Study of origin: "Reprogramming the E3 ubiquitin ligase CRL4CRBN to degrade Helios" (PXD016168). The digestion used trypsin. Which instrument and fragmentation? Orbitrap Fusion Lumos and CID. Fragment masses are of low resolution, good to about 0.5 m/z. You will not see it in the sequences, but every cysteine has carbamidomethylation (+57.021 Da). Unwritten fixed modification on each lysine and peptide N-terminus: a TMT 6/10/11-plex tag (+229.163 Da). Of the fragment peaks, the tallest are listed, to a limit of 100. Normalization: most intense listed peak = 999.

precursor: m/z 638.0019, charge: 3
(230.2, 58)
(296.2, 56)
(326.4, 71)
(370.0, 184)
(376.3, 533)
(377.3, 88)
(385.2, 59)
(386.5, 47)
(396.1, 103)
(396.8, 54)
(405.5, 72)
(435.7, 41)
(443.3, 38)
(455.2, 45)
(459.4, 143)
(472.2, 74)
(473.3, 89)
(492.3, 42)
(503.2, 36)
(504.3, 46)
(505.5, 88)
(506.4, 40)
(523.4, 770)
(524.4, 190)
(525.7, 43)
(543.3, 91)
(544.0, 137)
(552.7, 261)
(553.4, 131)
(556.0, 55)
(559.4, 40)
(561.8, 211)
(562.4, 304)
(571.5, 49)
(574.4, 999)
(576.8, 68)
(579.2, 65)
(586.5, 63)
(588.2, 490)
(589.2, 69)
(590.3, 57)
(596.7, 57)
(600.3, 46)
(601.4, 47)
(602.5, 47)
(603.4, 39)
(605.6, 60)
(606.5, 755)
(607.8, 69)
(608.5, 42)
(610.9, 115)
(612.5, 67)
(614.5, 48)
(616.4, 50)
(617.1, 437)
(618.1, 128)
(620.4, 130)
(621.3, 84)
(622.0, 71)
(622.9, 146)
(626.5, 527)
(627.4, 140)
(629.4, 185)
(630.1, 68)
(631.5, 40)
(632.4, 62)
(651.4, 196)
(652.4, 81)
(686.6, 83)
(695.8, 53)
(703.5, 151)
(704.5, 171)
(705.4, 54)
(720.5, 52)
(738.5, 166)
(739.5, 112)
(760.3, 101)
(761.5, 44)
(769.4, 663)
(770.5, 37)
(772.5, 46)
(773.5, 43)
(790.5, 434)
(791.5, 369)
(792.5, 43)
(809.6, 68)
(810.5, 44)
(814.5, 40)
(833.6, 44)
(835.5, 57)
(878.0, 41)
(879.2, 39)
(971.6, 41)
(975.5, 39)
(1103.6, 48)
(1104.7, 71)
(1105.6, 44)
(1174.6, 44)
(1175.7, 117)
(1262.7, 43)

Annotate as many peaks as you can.
376.3 → y1 +K
523.4 → y2 +M[Oxidation]
651.4 → y3 +Q
738.5 → y4 +S
370.0 → y4^2+
809.6 → y5 +A
561.8 → y8^2+ +PSE
605.6 → y9^2+ +S
703.5 → b4
790.5 → b5 +S
1103.6 → b8 +PSE
1174.6 → b9 +A
588.2 → b9^2+
720.5 → y4-H2O
772.5 → b5-H2O
543.3 → b8-H2O^2+
686.6 → b11-H2O^2+
377.3 → y1 iso1
524.4 → y2 iso1
652.4 → y3 iso1
810.5 → y5 iso1

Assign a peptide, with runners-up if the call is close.
  SLCLSPSEASQM[Oxidation]K (99%)

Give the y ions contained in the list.
y1, y2, y3, y4, y5, y8 and y9.

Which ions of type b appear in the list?
b4, b5, b8 and b9.

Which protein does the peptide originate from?
Anaphase-promoting complex subunit 1 (ANAPC1, Q9H1A4), residues 727 to 739.

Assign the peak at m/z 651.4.
For m/z 651.4, the assignment is y3: the last 3 residues (QMK), charge 1+.